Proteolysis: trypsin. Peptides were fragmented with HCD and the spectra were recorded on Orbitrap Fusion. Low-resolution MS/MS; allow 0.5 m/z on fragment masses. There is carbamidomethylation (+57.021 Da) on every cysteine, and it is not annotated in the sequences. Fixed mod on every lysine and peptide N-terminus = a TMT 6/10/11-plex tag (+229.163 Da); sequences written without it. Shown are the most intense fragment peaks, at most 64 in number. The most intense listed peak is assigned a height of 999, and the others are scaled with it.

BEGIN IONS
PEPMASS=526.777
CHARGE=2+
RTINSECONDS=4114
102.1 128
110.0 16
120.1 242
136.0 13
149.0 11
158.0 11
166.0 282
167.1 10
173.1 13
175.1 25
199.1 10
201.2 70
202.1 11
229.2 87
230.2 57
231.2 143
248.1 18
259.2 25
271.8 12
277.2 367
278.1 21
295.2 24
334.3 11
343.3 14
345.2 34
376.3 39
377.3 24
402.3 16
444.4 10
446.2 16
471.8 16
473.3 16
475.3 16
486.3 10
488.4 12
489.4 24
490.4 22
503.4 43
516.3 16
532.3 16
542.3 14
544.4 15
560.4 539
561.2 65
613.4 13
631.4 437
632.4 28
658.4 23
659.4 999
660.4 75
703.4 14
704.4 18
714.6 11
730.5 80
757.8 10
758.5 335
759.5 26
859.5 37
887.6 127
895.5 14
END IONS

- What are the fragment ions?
  b5	659.4
b4	560.4
a5	631.4
y2-H2O	277.2
b6	758.5
y1	166.0
imm(F)	120.1
b7	887.6
a6	730.5
b5 M+1	660.4
b4 M+1	561.2
b3	503.4
y3-H2O	376.3
a7	859.5
b1	345.2
b6 M+1	759.5
y2	295.2

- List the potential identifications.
  * DGTGVVEF: 99%